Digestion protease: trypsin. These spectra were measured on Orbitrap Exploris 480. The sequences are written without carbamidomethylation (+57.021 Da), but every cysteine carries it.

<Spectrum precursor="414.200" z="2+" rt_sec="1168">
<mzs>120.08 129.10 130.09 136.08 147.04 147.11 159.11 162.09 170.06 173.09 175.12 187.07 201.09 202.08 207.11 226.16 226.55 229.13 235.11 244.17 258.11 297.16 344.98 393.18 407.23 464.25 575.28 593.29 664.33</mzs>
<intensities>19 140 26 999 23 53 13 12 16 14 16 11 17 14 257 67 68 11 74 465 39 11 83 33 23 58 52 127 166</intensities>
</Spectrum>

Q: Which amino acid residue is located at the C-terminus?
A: K = lysine.

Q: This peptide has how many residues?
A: It has 7 residues.

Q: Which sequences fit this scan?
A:
#1 YAEGYPK	0.99

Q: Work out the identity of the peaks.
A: 129.10 is y1-H2O, 130.09 is y1-NH3, 136.08 is Imm-Y, 147.11 is y1, 173.09 is internal-AE-CO, 187.07 is internal-EG, 201.09 is internal-AE, 207.11 is a2, 226.16 is y2-H2O, 235.11 is b2, 244.17 is y2, 258.11 is internal-AEG, 407.23 is y3, 464.25 is y4, 575.28 is y5-H2O, 593.29 is y5, 664.33 is y6